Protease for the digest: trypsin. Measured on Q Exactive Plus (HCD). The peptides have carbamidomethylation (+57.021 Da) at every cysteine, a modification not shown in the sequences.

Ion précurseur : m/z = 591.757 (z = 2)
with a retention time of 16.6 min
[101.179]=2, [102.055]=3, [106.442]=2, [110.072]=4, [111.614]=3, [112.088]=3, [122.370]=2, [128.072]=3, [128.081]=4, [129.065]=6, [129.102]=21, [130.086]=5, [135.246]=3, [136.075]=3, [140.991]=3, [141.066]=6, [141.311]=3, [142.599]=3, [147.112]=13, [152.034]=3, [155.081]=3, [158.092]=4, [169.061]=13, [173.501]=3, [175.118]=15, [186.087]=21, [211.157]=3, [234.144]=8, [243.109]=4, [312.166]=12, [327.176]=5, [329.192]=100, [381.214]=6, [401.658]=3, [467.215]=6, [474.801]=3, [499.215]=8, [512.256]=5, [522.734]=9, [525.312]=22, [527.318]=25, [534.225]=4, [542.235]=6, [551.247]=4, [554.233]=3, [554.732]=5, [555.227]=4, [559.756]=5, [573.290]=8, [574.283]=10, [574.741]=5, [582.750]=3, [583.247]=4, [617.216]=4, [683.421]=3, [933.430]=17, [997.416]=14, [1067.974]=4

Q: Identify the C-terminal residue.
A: K = lysine.

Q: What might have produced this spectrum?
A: GQGGSM(ox)HMFSK
Conf.: fairly high
Close rivals: none found

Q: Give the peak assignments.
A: 147.112 = y1; 234.144 = y2; 381.214 = y3; 512.256 = y4; 997.416 = y9; 499.215 = y9 2+; 186.087 = b2; 243.109 = b3; 401.658 = b8 2+; 129.102 = y1-H2O; 130.086 = y1-NH3; 933.430 = y9-CH4SO; 467.215 = y9-CH4SO 2+; 554.233 = y10-H2O 2+; 554.732 = y10-NH3 2+; 169.061 = b2-NH3; 158.092 = a2; 559.756 = p-CH4SO 2+; 582.750 = p-H2O 2+; 583.247 = p-NH3 2+; 110.072 = imm(H)